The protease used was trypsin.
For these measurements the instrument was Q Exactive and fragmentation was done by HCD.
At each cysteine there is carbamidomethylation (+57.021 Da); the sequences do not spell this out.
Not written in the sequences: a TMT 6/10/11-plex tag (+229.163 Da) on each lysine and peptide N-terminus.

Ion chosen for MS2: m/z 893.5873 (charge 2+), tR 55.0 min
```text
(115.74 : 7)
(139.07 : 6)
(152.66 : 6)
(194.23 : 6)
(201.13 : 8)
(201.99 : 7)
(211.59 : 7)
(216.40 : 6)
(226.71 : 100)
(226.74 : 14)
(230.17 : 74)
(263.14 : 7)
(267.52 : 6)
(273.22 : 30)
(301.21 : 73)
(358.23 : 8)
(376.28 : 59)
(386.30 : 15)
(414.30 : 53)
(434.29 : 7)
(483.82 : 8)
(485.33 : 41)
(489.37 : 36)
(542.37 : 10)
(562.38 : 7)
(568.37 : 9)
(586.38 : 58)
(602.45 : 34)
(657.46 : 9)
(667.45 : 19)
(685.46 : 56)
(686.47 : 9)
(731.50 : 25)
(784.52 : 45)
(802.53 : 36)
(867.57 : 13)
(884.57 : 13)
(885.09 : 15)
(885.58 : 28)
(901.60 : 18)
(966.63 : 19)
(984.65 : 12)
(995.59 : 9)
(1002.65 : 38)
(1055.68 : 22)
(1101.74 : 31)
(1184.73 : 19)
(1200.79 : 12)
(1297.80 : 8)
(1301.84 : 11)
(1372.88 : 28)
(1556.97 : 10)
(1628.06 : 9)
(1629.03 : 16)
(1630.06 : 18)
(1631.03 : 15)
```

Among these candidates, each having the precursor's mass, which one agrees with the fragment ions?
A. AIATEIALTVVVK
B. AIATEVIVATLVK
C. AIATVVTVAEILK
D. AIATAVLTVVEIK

The answer is AIATVVTVAEILK, option C. Matched b and y ions: 8 for A, 8 for B, 22 for C and 10 for D.

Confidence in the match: confident
What each peak is: 201.13 -> internal TV, 230.17 -> tag ion, 273.22 -> a1, 301.21 -> b1, 376.28 -> y1, 386.30 -> a2, 414.30 -> b2, 485.33 -> b3, 489.37 -> y2, 542.37 -> y8-H2O++, 568.37 -> b4-H2O, 586.38 -> b4, 602.45 -> y3, 657.46 -> a5, 667.45 -> b5-H2O, 685.46 -> b5, 686.47 -> b5 M+1, 731.50 -> y4, 784.52 -> b6, 802.53 -> y5, 867.57 -> b7-H2O, 884.57 -> precursor-H2O++, 885.09 -> precursor-NH3++, 885.58 -> b7, 901.60 -> y6, 966.63 -> b8-H2O, 984.65 -> b8, 1002.65 -> y7, 1055.68 -> b9, 1101.74 -> y8, 1184.73 -> b10, 1200.79 -> y9, 1297.80 -> b11, 1301.84 -> y10, 1372.88 -> y11